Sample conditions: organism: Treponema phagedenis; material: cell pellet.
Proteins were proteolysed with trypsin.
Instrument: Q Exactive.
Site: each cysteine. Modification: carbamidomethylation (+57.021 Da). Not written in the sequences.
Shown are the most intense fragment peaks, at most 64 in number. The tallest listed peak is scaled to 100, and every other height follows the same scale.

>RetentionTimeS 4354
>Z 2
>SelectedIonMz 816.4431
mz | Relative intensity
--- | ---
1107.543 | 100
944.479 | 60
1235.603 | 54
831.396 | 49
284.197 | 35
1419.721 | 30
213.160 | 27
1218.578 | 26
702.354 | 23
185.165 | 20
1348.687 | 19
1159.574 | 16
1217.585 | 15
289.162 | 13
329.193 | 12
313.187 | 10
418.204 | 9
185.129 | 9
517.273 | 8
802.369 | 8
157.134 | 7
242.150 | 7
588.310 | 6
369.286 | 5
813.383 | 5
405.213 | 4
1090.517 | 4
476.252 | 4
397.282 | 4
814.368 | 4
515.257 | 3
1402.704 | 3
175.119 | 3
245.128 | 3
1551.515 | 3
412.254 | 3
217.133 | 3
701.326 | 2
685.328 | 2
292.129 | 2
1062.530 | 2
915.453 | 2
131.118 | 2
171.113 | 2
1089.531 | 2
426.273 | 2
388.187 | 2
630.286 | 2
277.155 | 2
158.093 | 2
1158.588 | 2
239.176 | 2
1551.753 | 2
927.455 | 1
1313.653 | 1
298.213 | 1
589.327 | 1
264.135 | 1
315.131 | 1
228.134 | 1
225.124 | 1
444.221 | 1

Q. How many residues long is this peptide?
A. Its length is 15 residues.

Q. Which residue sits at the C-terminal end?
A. R, that is, arginine.

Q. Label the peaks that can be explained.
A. 175.119 y1 | 289.162 y3 | 418.204 y4 | 517.273 y5 | 588.310 y6 | 702.354 y7 | 831.396 y8 | 944.479 y9 | 1107.543 y10 | 1235.603 y11 | 1348.687 y12 | 1419.721 y13 | 213.160 b2 | 284.197 b3 | 397.282 b4 | 158.093 y1-NH3 | 685.328 y7-NH3 | 813.383 y8-H2O | 814.368 y8-NH3 | 927.455 y9-NH3 | 1089.531 y10-H2O | 1090.517 y10-NH3 | 1217.585 y11-H2O | 1218.578 y11-NH3 | 1402.704 y13-NH3 | 185.165 a2 | 369.286 a4 | 157.134 internal-AL-CO | 171.113 internal-VA | 185.129 internal-AL | 242.150 internal-LQ | 264.135 internal-QY-CO | 277.155 internal-YI | 292.129 internal-QY | 313.187 internal-ALQ | 315.131 internal-ENA | 405.213 internal-LQY | 412.254 internal-VALQ | 476.252 internal-ALQY

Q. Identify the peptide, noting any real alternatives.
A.
1) LVALQYIENAVEGGR 99%

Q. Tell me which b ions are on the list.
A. b2, b3 and b4.

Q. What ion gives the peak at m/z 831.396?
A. The identity of the m/z 831.396 peak is y8: the last 8 residues (ENAVEGGR), charge 1+.